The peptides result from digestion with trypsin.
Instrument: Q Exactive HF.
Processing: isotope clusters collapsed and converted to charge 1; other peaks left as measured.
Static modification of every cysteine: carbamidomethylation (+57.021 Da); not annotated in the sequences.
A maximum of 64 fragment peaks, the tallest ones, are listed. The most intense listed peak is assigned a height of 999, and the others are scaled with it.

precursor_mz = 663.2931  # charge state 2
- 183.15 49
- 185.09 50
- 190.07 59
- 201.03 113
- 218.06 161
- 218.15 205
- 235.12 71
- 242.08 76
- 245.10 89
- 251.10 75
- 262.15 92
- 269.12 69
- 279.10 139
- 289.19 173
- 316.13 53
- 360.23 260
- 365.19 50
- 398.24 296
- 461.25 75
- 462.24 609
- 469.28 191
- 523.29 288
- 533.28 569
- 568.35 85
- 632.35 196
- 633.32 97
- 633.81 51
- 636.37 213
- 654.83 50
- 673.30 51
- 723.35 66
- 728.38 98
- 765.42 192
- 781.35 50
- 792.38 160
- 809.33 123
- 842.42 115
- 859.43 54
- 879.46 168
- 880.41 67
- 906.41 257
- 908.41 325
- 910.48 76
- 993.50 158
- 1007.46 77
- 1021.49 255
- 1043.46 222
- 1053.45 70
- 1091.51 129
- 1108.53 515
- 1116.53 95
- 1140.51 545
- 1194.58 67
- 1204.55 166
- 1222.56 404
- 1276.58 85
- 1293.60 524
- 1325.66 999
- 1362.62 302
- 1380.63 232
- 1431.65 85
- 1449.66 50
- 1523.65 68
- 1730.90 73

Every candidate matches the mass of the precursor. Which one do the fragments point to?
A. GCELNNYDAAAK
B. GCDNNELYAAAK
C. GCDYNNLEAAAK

B fits best. Per candidate, the matched b and y ions number 5 for A, 10 for B and 6 for C.

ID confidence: high
Fragment ions: 190.07 = a2; 218.06 = b2; 218.15 = y2; 289.19 = y3; 360.23 = y4; 523.29 = y5; 636.37 = y6; 765.42 = y7; 879.46 = y8; 993.50 = y9; 1091.51 = y10-NH3; 1108.53 = y10